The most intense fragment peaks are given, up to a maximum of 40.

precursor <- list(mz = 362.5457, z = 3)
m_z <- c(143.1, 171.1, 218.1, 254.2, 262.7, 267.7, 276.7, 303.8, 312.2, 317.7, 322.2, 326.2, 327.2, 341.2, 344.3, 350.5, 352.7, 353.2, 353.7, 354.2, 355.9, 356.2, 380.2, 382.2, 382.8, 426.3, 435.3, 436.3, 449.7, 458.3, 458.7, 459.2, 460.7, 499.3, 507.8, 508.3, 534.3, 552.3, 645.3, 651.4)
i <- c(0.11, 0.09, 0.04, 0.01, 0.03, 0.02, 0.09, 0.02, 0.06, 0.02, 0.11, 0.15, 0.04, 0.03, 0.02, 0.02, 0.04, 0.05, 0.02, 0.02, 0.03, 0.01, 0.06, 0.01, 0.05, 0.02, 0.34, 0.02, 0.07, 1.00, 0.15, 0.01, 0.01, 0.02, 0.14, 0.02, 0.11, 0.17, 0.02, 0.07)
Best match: AVRPQVLM[Oxidation]R [near certain, 99%]
Molecular formula: C46H84N16O12S
Calculated monoisotopic mass: 1084.6175 Da
Mass error: -2.1 ppm
Intensity explained: 77%
Cleavages seen: 6 of 8
Precursor neutral mass: 1084.615 Da
Order not shown by the fragments: P4-Q5, M8-R9
Peaks accounted for: [(458.3, "y7(2+)"), (435.3, "y3"), (552.3, "b5"), (326.2, "b6(2+)"), (507.8, "y8(2+)"), (534.3, "y4"), (143.1, "a2"), (322.2, "y2"), (276.7, "b5(2+)"), (171.1, "b2"), (651.4, "b6"), (380.2, "y6(2+)"), (382.8, "b7(2+)"), (218.1, "y3(2+)"), (436.3, "y3 M+1")]

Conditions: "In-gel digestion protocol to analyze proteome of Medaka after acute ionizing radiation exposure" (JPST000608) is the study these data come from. Adult wild-type Medaka were either sham-exposed or acutely exposed to 0.5 Gy of caesium-137 gamma radiation, then dissected 24 h later into carcasses, organs and intestines. Tissue proteomes were compared by SDS-PAGE lane fractionation, in-gel tryptic digestion and LC-MS/MS to find radiation-responsive proteins. Chloroform/methanol/water homogenization, SDS-PAGE, each lane cut into 10 sections, in-gel DTT/iodoacetamide reduction-alkylation and trypsin digestion; nanoLC C18 PepMap 90 min gradient, Orbitrap Fusion, ion-trap CID MS2 top-speed. Digestion of the proteins employed trypsin. Fragment m/z values are accurate only to about 0.5.